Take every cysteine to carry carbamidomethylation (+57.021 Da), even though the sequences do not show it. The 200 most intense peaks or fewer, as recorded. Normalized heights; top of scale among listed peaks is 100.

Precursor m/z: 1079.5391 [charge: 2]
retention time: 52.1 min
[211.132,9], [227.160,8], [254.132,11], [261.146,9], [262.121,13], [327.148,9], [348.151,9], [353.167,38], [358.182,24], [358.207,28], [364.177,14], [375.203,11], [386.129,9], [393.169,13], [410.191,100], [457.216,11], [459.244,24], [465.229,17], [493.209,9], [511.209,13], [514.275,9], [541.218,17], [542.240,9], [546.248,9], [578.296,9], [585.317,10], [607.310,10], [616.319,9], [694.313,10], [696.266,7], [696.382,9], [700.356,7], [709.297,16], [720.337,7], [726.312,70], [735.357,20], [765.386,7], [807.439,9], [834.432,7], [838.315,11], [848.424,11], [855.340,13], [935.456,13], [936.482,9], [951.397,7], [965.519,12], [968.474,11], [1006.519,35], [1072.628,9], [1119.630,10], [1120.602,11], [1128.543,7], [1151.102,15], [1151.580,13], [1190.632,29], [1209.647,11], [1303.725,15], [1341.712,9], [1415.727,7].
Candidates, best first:
- (pyro)-QIQGMNAELAIASLEFTPNK 0.90
Theoretical neutral mass: 2157.0776 Da | Precursor mass error: -6.5 ppm | Backbone bonds with an ion: 6 of 19 | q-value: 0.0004 | Protein's organism: Helicobacter pylori | Residues whose order the peaks leave open: Q1-A7, A10-I11, A12-L14, E15-T17, P18-K20
Fragment assignments:
mz,ion
358.207,y3
735.357,y6
1006.519,y9
1190.632,y11
1303.725,y12
726.312,b7
1415.727,y13-17
393.169,b4-17
709.297,b7-17

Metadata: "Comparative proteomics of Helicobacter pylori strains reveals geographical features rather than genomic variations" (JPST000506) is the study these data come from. Conditions of this sample: organism: Helicobacter pylori. Enzyme: trypsin.